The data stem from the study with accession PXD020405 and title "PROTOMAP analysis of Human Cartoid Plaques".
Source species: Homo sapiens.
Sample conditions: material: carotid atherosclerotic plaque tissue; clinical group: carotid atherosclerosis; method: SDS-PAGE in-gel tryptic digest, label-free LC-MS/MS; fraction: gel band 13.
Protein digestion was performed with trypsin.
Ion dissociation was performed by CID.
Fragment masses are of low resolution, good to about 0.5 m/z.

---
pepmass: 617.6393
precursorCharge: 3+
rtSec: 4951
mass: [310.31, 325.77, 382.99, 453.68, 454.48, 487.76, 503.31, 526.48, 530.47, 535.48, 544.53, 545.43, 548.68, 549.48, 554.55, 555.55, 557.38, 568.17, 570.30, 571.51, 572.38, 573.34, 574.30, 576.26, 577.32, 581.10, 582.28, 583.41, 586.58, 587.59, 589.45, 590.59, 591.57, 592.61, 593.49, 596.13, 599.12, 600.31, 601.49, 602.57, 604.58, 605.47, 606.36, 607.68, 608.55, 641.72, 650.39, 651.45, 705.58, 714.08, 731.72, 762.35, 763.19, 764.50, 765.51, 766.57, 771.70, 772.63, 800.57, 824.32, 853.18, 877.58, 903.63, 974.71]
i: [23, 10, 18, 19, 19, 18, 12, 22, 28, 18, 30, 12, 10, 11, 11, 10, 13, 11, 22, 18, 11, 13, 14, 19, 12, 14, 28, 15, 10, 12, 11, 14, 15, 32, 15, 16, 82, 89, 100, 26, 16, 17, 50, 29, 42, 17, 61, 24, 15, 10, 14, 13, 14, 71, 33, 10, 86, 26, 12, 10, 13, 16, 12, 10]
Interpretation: AKELGATEC(pam)INPQDYK
Assignment confidence: very likely
Other possibilities: -
PTMs: propionamide on C9
Explained intensity: 38%
Bond coverage: 8 of 15
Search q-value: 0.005
Precursor neutral mass: 1849.896 Da
Order not fixed by the main ion series: A1-A6, T7-E8, P12-Q13
What each peak is: [(310.31, "y2+ +YK"), (650.39, "y5+ +PQD"), (764.50, "y6+ +N"), (877.58, "y7+ +I"), (526.48, "y8++ +C(pam)"), (570.30, "b6+"), (800.57, "b8+ +TE"), (487.76, "b9++ +C(pam)"), (544.53, "b10++ +I"), (601.49, "b11++ +N"), (714.08, "b13++ +PQ"), (771.70, "b14++ +D"), (853.18, "b15++ +Y"), (592.61, "b11-H2O++"), (651.45, "y5+ 13C"), (765.51, "y6+ 13C")]